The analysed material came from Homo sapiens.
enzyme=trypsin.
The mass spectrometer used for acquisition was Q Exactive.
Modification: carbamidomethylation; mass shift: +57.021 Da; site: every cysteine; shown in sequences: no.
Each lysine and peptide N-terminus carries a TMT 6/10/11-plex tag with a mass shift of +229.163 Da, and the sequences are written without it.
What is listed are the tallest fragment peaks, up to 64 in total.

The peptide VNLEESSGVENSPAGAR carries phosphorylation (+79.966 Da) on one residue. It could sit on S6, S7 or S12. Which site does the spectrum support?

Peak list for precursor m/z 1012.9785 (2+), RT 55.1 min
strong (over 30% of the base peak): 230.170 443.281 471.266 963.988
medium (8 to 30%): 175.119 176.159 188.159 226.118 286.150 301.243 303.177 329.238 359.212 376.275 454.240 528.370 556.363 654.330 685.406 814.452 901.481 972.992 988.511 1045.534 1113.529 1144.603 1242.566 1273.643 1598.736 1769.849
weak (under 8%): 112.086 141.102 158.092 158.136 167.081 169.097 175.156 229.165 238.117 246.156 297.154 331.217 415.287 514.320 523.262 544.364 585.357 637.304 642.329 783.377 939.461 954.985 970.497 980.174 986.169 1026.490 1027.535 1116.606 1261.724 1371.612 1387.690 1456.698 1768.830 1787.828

So it is S12: VNLEESSGVENS(+79.97)PAGAR. b7 at 988.511, b8 at 1045.534 and b9 at 1144.603 will fit S12 but will not fit S7. Modification at S12 explains b7 at 988.511, b8 at 1045.534 and b9 at 1144.603; modification at S6 does not.

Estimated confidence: high, 99%
Labelled peaks:
230.170	intact tag
471.266	y5
443.281	b2
963.988	precursor-H3PO4^2
329.238	b1
301.243	a1
685.406	b4
175.119	y1
528.370	a3
814.452	b5
1045.534	b8
454.240	y5-NH3
1598.736	y16-H3PO4
556.363	b3
988.511	b7
654.330	y7-H3PO4
1242.566	y13-H3PO4
1144.603	b9
303.177	y3
901.481	b6
286.150	y3-NH3
226.118	internal PAG
1113.529	y12-H3PO4
1273.643	b10
158.092	y1-NH3
1371.612	y14-H3PO4
939.461	y10-H3PO4
112.086	imm. R-NH3
783.377	y8-H3PO4
246.156	y2
297.154	internal PAGA
141.102	internal PA-CO
1026.490	y11-H3PO4
1387.690	b11
415.287	a2
1456.698	b12-H3PO4
169.097	internal PA
1116.606	a9
970.497	b7-H2O